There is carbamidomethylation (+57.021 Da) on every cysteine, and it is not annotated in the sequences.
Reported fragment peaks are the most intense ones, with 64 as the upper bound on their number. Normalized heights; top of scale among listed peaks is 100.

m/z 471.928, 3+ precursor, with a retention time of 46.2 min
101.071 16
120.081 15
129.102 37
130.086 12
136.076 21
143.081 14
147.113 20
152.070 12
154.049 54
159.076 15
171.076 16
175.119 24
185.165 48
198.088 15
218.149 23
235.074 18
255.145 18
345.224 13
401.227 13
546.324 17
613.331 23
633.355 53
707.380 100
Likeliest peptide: LVTGQNPASSAAVAK
Certainty: 0.90
Not ruled out: none in contention
PTMs: none
Formula: C60H104N18O21
Monoisotopic mass: 1412.7623 Da
Protein: DJ-1/PfpI domain-containing protein (CHLRE_01g004950v5, A8JFZ4)
Protein positions: 207-221
Taxon: Chlamydomonas reinhardtii
Observed mass: 1412.762 Da
Residues the ladder does not order: L1-N6, P7-A8, S10-V13
Assignments: 633.355: y7; 185.165: a2; 129.102: y1-H2O; 218.149: y2; 613.331: b6; 147.113: y1; 546.324: y6; 101.071: Q immonium; 401.227: y9²⁺; 130.086: y1-NH3

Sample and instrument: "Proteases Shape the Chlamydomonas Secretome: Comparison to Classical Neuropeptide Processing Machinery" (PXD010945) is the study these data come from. The sample is from Chlamydomonas reinhardtii. Recorded for this sample: material: soluble secretome of mating gametes; extract: SDS-PAGE gel slice, tryptic digest. Digestion protease: trypsin. Acquisition instrument: Orbitrap Fusion.